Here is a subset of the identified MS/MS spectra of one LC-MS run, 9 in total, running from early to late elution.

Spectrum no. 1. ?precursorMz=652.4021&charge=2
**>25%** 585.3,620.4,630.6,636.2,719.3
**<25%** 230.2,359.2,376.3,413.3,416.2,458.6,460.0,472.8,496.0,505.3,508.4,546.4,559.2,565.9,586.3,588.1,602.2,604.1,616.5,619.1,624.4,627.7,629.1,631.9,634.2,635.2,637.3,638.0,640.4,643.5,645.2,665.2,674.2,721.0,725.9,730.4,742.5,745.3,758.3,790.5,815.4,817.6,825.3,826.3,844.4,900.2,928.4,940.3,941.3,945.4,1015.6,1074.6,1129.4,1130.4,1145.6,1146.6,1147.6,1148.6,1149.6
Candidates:
- [+229.1629]-ETVAQGLK[+229.1629] - almost certain, 99%
Elemental formula: C52[13C]8H104N12[15N]2O17
Precursor mass error: -1.3 ppm
Bond coverage: 7 of 7
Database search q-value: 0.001
Peak labels: 630.6 (b4); 376.3 (y1); 643.5 (precursor-H2O 2+); 945.4 (y7); 745.3 (y5); 546.4 (y3); 559.2 (b3); 758.3 (b5); 844.4 (y6); 815.4 (b6); 730.4 (a5)

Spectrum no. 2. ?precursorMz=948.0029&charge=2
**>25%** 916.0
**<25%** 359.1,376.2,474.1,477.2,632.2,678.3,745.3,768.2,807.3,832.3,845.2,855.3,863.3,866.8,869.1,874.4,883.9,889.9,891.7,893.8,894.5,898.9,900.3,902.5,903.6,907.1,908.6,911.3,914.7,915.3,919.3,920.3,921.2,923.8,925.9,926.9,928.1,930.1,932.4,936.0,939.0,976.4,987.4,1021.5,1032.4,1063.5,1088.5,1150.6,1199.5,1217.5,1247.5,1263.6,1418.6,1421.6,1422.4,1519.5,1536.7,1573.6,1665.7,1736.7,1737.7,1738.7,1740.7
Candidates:
- [+229.1629]-EDGTLELTESNTK[+229.1629] - almost certain, 99%
Elemental formula: C74[13C]8H137N17[15N]2O31
Precursor mass error: -1.3 ppm
Bond coverage: 10 of 12
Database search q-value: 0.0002
Peak labels: 1421.6 (y11); 908.6 (y6); 874.4 (b6); 474.1 (b2); 1021.5 (y7); 678.3 (y4); 1150.6 (y8); 939.0 (precursor-H2O 2+); 1217.5 (b9); 987.4 (b7); 1536.7 (y12); 745.3 (b5); 807.3 (y5); 1263.6 (y9); 376.2 (y1); 1088.5 (b8); 632.2 (b4); 1422.4 (y11 13C); 1418.6 (b11); 1199.5 (b9-H2O)

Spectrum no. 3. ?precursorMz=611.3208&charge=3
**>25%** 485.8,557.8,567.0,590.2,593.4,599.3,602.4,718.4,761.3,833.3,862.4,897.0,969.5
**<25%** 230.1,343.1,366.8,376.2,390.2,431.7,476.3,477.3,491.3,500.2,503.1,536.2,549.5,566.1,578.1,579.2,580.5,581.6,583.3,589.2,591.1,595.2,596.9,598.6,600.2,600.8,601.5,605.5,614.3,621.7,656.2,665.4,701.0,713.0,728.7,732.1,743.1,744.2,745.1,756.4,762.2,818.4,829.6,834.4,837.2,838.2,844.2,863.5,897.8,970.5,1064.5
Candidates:
- [+229.1629]-LVGDFTHDQSISQR - almost certain, 99%
Elemental formula: C76[13C]4H127N22[15N]O26
Precursor mass error: -1.2 ppm
Bond coverage: 10 of 13
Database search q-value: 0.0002
Peak labels: 485.8 (y8 2+); 833.3 (y7); 590.2 (y5); 557.8 (b8 2+); 718.4 (y6); 862.4 (b6); 761.3 (b5); 834.4 (y7 13C); 591.1 (y5 13C); 605.5 (precursor-H2O 3+); 863.5 (b6 13C); 614.3 (b4); 390.2 (y3); 343.1 (b1); 621.7 (b9 2+); 500.2 (b7 2+); 829.6 (b13 2+); 665.4 (b10 2+); 536.2 (y9 2+); 762.2 (b5 13C); 503.1 (y4)

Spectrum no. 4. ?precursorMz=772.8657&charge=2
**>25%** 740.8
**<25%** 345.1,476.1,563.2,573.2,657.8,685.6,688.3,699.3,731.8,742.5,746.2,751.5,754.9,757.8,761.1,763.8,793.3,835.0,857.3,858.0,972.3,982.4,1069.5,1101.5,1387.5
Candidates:
- [+229.1629]-DVEDM[+15.9949]FSPFGR - highly likely, 90%
Elemental formula: C65[13C]4H102N15[15N]O22S
Precursor mass error: -0.7 ppm
Bond coverage: 5 of 10
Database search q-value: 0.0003
Peak labels: 688.3 (b4); 857.3 (y7); 763.8 (precursor-H2O 2+); 1069.5 (b7); 573.2 (b3); 982.4 (b6); 476.1 (y4); 345.1 (b1)

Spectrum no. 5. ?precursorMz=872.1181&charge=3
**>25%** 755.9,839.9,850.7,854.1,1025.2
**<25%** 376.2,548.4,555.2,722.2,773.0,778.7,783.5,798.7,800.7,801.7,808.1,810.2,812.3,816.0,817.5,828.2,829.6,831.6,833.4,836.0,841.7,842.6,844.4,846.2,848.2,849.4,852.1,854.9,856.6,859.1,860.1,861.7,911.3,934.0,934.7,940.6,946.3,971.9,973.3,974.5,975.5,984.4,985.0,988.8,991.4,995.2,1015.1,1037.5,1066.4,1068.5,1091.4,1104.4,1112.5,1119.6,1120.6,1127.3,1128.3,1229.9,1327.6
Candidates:
- [+229.1629]-EPVPMQDQEQVLNETVDGK[+229.1629] - highly likely, 90%
Elemental formula: C106[13C]8H186N26[15N]2O39S
Precursor mass error: -1.4 ppm
Bond coverage: 9 of 18
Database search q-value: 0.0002
Peak labels: 1025.2 (b16-H2O 2+); 755.9 (b11 2+); 812.3 (b12 2+); 934.0 (b14 2+); 376.2 (y1); 548.4 (y3); 555.2 (b3); 911.3 (b6); 991.4 (y7); 975.5 (b15-H2O 2+); 984.4 (b15 2+); 1091.4 (b17 2+); 1104.4 (y8)

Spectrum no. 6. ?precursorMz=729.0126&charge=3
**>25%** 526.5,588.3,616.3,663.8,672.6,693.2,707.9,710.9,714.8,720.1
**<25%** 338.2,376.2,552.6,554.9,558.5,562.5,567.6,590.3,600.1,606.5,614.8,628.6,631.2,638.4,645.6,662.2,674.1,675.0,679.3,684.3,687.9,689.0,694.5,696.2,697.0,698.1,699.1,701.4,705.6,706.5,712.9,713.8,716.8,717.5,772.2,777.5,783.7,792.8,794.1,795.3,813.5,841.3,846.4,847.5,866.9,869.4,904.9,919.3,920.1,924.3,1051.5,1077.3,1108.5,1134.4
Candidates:
- [+229.1629]-DDAGSSEDAGPLLQFDYR - highly likely, 90%
Elemental formula: C91[13C]4H142N23[15N]O35
Precursor mass error: -0.7 ppm
Bond coverage: 9 of 17
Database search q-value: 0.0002
Peak labels: 663.8 (b12-H2O 2+); 672.6 (b12 2+); 588.3 (b4); 526.5 (y8 2+); 616.3 (b11 2+); 1134.4 (b10); 924.3 (b16 2+); 866.9 (b15 2+); 1051.5 (y8); 1077.3 (b9); 600.1 (y4); 554.9 (y9 2+); 338.2 (y2); 841.3 (y6); 1108.5 (y9); 590.3 (y10 2+)

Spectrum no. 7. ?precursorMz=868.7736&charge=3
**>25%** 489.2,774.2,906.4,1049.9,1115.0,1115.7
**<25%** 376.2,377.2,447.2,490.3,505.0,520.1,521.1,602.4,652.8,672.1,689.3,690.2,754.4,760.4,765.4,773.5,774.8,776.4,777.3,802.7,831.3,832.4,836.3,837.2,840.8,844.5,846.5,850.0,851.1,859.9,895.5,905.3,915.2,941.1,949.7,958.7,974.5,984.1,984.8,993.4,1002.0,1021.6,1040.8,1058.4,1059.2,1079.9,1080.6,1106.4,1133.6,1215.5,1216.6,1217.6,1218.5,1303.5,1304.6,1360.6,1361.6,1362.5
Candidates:
- [+229.1629]-M[+15.9949]YGSQEGGSIDEDTLSSILK[+229.1629] - highly likely, 90%
Elemental formula: C105[13C]8H184N24[15N]2O41S
Precursor mass error: -2.0 ppm
Bond coverage: 5 of 19
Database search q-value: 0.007
Peak labels: 1049.9 (b18-H2O 2+); 906.4 (b15-H2O 2+); 489.2 (y2); 1115.0 (b19 2+ or y19 2+); 1217.6 (y9-NH3); 915.2 (b15 2+); 958.7 (b16 2+); 376.2 (y1); 1216.6 (y9-H2O); 949.7 (b16-H2O 2+); 776.4 (y5); 490.3 (y2 13C); 1218.5 (y9-NH3 13C); 602.4 (y3); 1058.4 (b18 2+); 777.3 (y5 13C); 1002.0 (b17 2+)

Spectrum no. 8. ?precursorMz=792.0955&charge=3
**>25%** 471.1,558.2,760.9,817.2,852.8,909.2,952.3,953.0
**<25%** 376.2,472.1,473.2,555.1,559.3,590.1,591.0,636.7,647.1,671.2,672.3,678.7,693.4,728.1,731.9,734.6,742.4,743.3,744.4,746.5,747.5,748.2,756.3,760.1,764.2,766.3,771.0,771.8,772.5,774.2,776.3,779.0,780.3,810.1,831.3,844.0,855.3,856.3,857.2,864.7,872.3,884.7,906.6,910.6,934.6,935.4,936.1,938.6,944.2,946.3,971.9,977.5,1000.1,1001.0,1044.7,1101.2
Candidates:
- [+229.1629]-GFGGAMTDAAALNILALSPQAR - highly likely, 90%
Elemental formula: C101[13C]4H173N28[15N]O31S
Precursor mass error: -1.3 ppm
Bond coverage: 7 of 21
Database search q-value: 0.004
Peak labels: 852.8 (b16 2+); 909.2 (b17 2+); 558.2 (y5); 471.1 (y4); 817.2 (b15 2+); 952.3 (b18 2+); 760.1 (b14 2+); 742.4 (y7); 559.3 (y5 13C); 647.1 (b12 2+); 472.1 (y4 13C); 855.3 (y8); 743.3 (y7 13C); 671.2 (y6); 1044.7 (y21 2+); 856.3 (y8 13C)

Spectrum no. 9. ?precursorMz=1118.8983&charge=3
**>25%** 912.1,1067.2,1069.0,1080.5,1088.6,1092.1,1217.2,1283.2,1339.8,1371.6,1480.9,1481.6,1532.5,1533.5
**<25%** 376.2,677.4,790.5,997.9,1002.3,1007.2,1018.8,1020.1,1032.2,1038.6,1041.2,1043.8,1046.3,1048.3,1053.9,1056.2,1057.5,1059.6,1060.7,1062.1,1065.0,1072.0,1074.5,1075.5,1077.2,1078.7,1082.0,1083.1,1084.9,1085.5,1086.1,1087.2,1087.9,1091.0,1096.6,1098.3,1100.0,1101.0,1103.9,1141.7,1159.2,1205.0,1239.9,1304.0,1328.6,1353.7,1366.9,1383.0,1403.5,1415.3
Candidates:
- [+229.1629]-LLEDFLQEGEEPDEDDAYQVLSTLK[+229.1629] - highly likely, 90%
Elemental formula: C143[13C]8H234N30[15N]2O53
Precursor mass error: -2.3 ppm
Bond coverage: 10 of 24
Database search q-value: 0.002
Peak labels: 1283.2 (b20 2+); 1481.6 (y11); 1480.9 (b24-H2O 2+); 1069.0 (y17 2+); 912.1 (y14 2+); 1532.5 (b11); 1339.8 (b21 2+); 1533.5 (b11 13C); 376.2 (y1); 1383.0 (b22 2+); 1087.9 (b17 2+); 790.5 (y5); 677.4 (y4); 1403.5 (b10); 1041.2 (y16 2+)

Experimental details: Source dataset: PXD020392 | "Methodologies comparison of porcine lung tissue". The sample was prepared from Sus scrofa domesticus. Conditions of this sample: material: lung tissue; tmt mix: control and hydrogen sulfide inhalation lung samples; fraction: fraction 4. Proteins were digested with trypsin. MS/MS on Orbitrap Fusion Lumos, fragmentation by CID. MS2 resolution: low (0.5 m/z tolerance).